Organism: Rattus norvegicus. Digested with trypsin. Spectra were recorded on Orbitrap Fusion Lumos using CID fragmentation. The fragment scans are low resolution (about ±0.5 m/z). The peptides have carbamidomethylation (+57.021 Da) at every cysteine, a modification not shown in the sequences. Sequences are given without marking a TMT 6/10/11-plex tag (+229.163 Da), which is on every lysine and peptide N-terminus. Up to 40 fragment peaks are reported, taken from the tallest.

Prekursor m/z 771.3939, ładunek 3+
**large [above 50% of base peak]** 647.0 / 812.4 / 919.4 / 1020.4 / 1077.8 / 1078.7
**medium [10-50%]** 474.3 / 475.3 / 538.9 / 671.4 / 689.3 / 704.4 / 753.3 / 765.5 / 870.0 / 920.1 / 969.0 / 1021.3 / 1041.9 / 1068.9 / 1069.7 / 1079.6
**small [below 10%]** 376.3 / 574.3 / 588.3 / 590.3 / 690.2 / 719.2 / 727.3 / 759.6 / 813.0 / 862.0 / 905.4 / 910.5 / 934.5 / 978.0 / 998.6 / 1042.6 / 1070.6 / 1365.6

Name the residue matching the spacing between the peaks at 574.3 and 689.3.
With a residue mass of 115.0, aspartate (D) matches the gap of 115.0.

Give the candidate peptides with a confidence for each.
{"SQEDSEDSEEKDVK": "99%"}

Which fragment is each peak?
376.3 y1
474.3 y4++
475.3 y2
538.9 y5++
574.3 b3
590.3 y3
647.0 y7++
671.4 b4-H2O
689.3 b4
690.2 b4 M+1
704.4 y8++
765.5 prec-H2O+++
812.4 y10++
862.0 b11++
870.0 y11++
905.4 b6
910.5 b12-H2O++
919.4 b12++
934.5 y12++
969.0 b13++
998.6 y13++
1020.4 b7
1021.3 b7 M+1
1365.6 b10

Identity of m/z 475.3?
That's y2 at m/z 475.3, in other words the last 2 residues (VK), charge 1+.

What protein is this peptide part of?
Nuclear ubiquitous casein and cyclin-dependent kinase substrate 1 (Nucks1, Q9EPJ0), residues 54 to 67; it is shared, with other genes numbering 2.

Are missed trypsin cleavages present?
The count is 1, after K11.